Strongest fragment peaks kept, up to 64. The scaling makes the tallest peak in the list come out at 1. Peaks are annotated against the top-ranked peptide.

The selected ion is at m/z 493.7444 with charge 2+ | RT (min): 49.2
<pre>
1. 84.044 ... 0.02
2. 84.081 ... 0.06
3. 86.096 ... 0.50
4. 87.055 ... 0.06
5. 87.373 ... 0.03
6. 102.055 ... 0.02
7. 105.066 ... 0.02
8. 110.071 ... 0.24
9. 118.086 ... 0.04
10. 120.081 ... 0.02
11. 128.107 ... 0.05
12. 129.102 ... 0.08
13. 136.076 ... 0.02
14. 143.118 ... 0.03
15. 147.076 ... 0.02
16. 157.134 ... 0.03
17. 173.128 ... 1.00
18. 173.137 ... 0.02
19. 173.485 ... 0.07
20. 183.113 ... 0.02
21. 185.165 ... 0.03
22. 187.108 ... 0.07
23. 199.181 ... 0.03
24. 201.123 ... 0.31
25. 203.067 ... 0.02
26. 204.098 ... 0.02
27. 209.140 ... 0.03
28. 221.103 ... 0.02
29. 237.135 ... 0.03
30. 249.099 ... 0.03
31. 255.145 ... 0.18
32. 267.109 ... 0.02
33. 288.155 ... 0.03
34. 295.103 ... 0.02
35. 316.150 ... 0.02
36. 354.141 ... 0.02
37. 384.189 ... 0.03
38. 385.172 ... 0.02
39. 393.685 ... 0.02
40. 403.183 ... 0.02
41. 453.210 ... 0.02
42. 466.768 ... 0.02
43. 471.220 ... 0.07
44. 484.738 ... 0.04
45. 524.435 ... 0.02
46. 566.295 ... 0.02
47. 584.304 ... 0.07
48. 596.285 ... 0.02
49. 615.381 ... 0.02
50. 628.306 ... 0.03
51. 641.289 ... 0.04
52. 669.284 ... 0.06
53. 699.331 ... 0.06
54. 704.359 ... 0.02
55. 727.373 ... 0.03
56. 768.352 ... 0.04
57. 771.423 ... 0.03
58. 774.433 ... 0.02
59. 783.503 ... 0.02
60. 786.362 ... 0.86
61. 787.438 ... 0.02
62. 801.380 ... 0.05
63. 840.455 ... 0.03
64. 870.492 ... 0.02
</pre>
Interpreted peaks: 84.044 is E-H2O immonium, 86.096 is L/I immonium, 102.055 is E immonium, 110.071 is H immonium, 118.086 is y1, 173.128 is a2, 183.113 is b2-H2O, 201.123 is b2, 203.067 is internal SD, 237.135 is y2-H2O, 249.099 is internal EH-H2O, 255.145 is y2, 267.109 is internal EH, 288.155 is b3, 316.150 is internal ISD, 354.141 is internal SEH, 384.189 is y3, 385.172 is b4-H2O, 393.685 is y7++, 403.183 is b4, 453.210 is y4-H2O, 471.220 is y4, 484.738 is p-H2O++, 566.295 is y5-H2O, 584.304 is y5, 699.331 is y6, 768.352 is y7-H2O, 786.362 is y7
Peptide: SISDLSEHV (prob. 99%)
PTMs: none
Error: +2.6 ppm
Matched intensity: 76%
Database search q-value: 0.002
Order not shown by the fragments: S1-I2

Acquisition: Organism(s): Homo sapiens. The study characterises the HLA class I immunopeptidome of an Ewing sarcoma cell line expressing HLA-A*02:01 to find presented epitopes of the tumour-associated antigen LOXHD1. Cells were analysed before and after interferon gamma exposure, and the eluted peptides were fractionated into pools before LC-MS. Recorded for this sample: run type: fraction series; strain: SK-N-MC expressing HLA-A*02:01; material: cells; health: Ewing sarcoma; treatment: interferon gamma; dose: 100 IU/mL; time: 24 h; extract: HLA class I peptides (bb7.2 immunoprecipitation); fraction: 5. These peptides were analyzed without prior protease digestion. The mass spectrometer used was Orbitrap Fusion, with HCD as the fragmentation method.